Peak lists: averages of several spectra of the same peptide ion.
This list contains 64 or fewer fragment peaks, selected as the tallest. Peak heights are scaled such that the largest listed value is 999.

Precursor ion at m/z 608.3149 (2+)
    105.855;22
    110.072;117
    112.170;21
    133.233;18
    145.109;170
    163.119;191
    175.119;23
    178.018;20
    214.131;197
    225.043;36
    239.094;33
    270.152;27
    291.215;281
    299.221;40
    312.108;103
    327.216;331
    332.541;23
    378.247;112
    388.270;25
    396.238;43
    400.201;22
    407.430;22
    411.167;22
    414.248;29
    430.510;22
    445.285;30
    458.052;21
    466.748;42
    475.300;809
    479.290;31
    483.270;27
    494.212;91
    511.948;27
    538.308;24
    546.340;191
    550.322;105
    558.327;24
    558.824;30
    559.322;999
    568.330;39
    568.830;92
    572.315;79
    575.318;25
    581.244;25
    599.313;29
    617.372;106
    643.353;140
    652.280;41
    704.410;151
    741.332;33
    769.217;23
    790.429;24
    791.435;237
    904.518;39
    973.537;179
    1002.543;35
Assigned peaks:
291.22  y1 +K[+144.1021]
378.25  y2 +S
475.30  y3 +P
546.34  y4 +A
617.37  y5 +A
704.41  y6 +S
791.44  y7 +S
904.52  y8 +I
312.11  b1 +[+144.1021]-S[+79.9663]
741.33  b6
327.22  b2-H3PO4
414.25  b3-H3PO4
494.21  b3-H2O
581.24  b4-H2O
572.32  b5-H3PO4
652.28  b5-H2O
643.35  b6-H3PO4
559.32  prec-H3PO4 2+
599.31  prec-H2O 2+
145.11  intact tag
Top hit: [+144.1021]-S[+79.9663]ISSAAPSK[+144.1021]
Conf.: 0.99
Close rivals: none found
Modified residues: an iTRAQ 4-plex tag on the N-terminus, phosphorylation on S1 and an iTRAQ 4-plex tag on K9; Monoisotopic mass: 1214.6152 Da; Matched intensity: 70%; Bond coverage: 8 of 8; Residues the ladder does not order: none

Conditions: The sample was prepared from Mus musculus. MS2 fragmentation method: HCD.